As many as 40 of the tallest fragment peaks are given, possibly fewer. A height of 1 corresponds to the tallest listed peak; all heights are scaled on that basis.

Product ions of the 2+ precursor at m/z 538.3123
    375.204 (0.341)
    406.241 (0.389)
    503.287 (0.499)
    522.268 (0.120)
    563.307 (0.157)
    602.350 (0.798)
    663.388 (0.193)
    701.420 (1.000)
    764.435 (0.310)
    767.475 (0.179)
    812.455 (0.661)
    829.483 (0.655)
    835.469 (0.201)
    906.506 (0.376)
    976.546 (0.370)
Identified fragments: [(503.287, "y(5)"), (602.350, "y(6)"), (701.420, "y(7)"), (829.483, "y(8)"), (976.546, "y(9)"), (375.204, "b(3)"), (812.455, "y(8)-NH3"), (406.241, "y(8)-H2O²⁺")]
Candidate: VFQVVGDALK
Reliability: 0.99
Modified residues: none
Formula: C50H82N12O14
Share of listed intensity explained: 75%
Precursor neutral mass: 1074.610 Da

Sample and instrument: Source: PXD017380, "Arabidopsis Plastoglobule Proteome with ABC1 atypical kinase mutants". Sample from Arabidopsis thaliana. The sample: strain: Col-0; time: 2.5 weeks growth; medium: soil, 16 hour photoperiod. Enzymatic digestion was performed using trypsin. The experiment used Q Exactive as its mass spectrometer.